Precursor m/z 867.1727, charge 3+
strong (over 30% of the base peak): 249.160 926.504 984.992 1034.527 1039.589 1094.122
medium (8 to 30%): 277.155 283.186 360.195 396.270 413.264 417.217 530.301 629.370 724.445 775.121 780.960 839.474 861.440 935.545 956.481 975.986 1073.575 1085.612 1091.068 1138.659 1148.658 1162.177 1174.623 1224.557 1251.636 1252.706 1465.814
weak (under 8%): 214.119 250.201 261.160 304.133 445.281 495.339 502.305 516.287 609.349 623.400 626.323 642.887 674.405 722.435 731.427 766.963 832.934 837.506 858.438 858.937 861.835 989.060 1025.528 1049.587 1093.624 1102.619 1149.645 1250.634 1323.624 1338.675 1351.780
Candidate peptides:
  YIK[Label:13C(6)15N(2)]PLFDK[Label:13C(6)15N(2)]LNVNVISDTQVLQK[Label:13C(6)15N(2)] - 0.99
PTMs: a heavy SILAC label on K3, a heavy SILAC label on K8 and a heavy SILAC label on K22; Elemental formula: C101[13C]18H195N23[15N]6O34; Calculated mass: 2598.4847 Da; Mass error: +4.4 ppm; Cleavages seen: 15 of 21; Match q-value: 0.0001; From protein: Dipeptidase B, isoform A (Dip-B, Q9VFQ9); Species: Drosophila melanogaster; Neutral mass: 2598.496 Da
Fragment assignments:
  283.186 y2+
  396.270 y3+
  495.339 y4+
  724.445 y6+
  839.474 y7+
  926.504 y8+
  1039.589 y9+
  1138.659 y10+
  1252.706 y11+
  1351.780 y12+
  1465.814 y13+
  1094.122 y19++
  1162.177 y20++
  775.121 y20+++
  277.155 b2+
  413.264 b3+
  623.400 b5+
  674.405 b11++
  731.427 b12++
  780.960 b13++
  837.506 b14++
  989.060 b17++
  1102.619 b19++
  1085.612 y19-NH3++
  502.305 b8-H2O++
  1093.624 b19-H2O++
  249.160 a2+
  214.119 int(NV)
  250.201 int(IK[Label:13C(6)15N(2)])
  261.160 int(LF)
  609.349 int(PLFDK[Label:13C(6)15N(2)])
  722.435 int(PLFDK[Label:13C(6)15N(2)]L)

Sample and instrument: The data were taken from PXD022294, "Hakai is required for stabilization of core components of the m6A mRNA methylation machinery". The sample derives from Drosophila melanogaster. S2R+ cells depleted by dsRNA over 6 days, MG132 for 6 h before RIPA lysis; SILAC heavy/light lysates mixed 1:1, in-gel trypsin digestion, C18 StageTips; LC-MS/MS on Q Exactive Plus, MaxQuant quantification. Enzyme: trypsin. Fragmentation was carried out by HCD, with Q Exactive Plus as the instrument.